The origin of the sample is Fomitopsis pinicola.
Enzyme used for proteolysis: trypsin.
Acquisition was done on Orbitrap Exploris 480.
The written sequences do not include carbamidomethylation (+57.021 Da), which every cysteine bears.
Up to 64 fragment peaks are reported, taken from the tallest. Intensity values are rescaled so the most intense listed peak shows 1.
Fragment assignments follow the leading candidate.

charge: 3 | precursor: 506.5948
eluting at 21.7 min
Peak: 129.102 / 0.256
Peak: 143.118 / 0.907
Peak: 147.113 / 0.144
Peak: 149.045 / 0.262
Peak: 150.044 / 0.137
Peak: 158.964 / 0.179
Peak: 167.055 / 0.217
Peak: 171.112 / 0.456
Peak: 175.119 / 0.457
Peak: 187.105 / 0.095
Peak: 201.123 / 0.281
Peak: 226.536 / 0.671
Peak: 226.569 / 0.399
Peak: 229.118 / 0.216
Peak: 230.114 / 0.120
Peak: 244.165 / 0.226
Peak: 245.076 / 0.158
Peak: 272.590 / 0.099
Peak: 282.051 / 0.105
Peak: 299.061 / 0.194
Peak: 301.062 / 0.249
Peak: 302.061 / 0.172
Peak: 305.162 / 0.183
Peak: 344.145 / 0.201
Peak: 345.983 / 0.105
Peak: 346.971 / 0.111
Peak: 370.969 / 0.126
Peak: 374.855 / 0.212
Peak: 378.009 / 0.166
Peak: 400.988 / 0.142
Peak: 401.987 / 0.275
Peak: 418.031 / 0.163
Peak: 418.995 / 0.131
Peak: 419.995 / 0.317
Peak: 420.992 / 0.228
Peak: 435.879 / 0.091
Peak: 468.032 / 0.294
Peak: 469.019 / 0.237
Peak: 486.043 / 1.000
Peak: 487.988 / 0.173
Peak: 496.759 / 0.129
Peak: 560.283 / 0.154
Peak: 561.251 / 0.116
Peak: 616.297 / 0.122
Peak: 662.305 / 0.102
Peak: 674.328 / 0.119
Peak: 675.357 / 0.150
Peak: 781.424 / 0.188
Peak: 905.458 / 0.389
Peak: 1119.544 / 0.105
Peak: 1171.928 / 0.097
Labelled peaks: 143.12: a(2), 171.11: b(2), 905.46: y(8), 129.10: y(1)-H2O, 244.17: y(2), 344.15: int VED, 560.28: y(10) 2+, 675.36: y(6), 147.11: y(1), 616.30: y(11)-NH3 2+, 674.33: y(12) 2+, 1119.54: y(10)
Call: AVVEDVTESDKTPK - 0.90
Modified residues: none
Matched intensity: 27%
Bonds covered: 6 of 13
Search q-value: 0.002
Observed mass: 1516.763 Da